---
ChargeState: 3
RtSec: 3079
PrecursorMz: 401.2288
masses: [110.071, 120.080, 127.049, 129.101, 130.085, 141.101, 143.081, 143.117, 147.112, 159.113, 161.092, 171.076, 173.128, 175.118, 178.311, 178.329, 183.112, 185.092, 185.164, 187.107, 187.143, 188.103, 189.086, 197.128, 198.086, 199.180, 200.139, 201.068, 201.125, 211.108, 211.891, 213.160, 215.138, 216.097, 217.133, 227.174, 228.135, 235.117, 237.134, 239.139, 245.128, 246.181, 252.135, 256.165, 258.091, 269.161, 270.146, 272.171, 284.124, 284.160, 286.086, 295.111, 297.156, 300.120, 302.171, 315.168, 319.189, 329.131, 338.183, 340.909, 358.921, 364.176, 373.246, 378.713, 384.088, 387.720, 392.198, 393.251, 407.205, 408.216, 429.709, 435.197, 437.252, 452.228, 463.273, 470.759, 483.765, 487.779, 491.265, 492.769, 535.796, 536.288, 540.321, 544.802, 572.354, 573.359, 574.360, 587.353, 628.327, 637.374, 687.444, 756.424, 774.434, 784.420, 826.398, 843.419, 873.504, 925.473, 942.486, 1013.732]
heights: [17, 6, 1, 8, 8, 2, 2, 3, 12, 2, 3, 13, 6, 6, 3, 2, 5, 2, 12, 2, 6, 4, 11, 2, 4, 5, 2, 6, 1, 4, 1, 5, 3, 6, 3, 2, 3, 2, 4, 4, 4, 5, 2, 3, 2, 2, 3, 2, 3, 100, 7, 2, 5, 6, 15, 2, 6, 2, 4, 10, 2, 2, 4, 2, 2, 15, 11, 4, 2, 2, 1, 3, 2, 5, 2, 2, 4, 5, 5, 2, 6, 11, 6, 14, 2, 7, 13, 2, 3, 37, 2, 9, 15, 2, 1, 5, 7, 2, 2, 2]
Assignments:
  147.112 y1
  246.181 y2
  393.251 y3
  197.128 y3 2+
  540.321 y4
  637.374 y5
  319.189 y5 2+
  774.434 y6
  387.720 y6 2+
  873.504 y7
  437.252 y7 2+
  487.779 y8 2+
  544.802 y9 2+
  228.135 b2
  129.101 y1-H2O
  130.085 y1-NH3
  535.796 y9-H2O 2+
  536.288 y9-NH3 2+
  211.108 b2-NH3
  200.139 a2
  297.156 NTV-H2O internal
  315.168 NTV internal
  338.183 TVH internal
  392.198 PFF internal
  452.228 NTVH internal
  491.265 PFFV internal
  110.071 immonium H
  120.080 immonium F
Candidate sequences:
  INTVHPFFVK, 99%
Modified residues: none | Chemical formula: C59H88N14O13 | Mass error: -0.8 ppm | Share of listed intensity explained: 38% | Bonds covered: 9 of 9 | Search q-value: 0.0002

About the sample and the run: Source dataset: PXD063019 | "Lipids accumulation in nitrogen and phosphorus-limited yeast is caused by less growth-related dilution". Species listed for the study: Yarrowia lipolytica and Rhodotorula toruloides. Sample details: strain: IFO0880; material: cells; method: label-free data-dependent acquisition, Orbitrap Fusion Lumos. Proteins were proteolysed with trypsin. Fragmentation = HCD.